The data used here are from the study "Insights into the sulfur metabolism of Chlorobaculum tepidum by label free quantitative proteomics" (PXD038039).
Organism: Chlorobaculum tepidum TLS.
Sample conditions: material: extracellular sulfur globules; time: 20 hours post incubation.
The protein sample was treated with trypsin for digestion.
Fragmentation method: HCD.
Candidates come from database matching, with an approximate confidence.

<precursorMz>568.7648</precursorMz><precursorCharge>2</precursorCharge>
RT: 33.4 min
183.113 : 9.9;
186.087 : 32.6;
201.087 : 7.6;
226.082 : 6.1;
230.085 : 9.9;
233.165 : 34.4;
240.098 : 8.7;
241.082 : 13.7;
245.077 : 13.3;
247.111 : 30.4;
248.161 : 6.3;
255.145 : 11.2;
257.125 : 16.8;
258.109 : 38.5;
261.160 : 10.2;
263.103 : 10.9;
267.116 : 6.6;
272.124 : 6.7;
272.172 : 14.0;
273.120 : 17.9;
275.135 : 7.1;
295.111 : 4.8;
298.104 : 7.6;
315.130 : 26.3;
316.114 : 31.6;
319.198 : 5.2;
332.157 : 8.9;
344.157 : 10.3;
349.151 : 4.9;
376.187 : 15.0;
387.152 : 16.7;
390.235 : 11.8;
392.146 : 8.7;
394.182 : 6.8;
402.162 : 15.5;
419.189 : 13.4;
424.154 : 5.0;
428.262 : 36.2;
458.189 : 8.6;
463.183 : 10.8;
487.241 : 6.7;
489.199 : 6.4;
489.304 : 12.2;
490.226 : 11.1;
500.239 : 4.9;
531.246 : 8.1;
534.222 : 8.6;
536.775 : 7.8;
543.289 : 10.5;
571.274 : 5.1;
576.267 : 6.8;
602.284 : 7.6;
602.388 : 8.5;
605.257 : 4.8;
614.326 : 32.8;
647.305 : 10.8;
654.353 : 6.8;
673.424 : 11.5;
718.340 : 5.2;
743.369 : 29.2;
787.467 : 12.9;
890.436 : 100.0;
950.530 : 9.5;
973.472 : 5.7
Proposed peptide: LFDEAAASGQQ (99%)
Modifications: none | Precursor error: +0.4 ppm | Explained intensity: 37% | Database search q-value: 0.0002 | Source protein: C4-type zinc ribbon domain-containing protein (CT1375, Q8KCN8) | Location: 243-253 | Protein's organism: Chlorobaculum tepidum
Fragment ions:
233.165 a2
257.125 y2-H2O
258.109 y2-NH3
261.160 b2
272.124 int EAA
273.120 int SGQ
275.135 y2
298.104 int DEA-H2O
315.130 y3-NH3
316.114 int DEA
332.157 y3
344.157 int ASGQ
376.187 b3
387.152 int DEAA
392.146 int FDE
402.162 y4-NH3
419.189 y4
463.183 int FDEA
490.226 y5
576.267 b5
647.305 b6
718.340 b7
Another precursor seems to contribute: ANYNALVAATK, 2+, precursor 568.31. Ions: b2 186.087, y2 248.161, y3 319.198, b3 349.151, y4 390.235, y5 489.304, y6 602.388, y7 673.424, y8 787.467, y9 950.530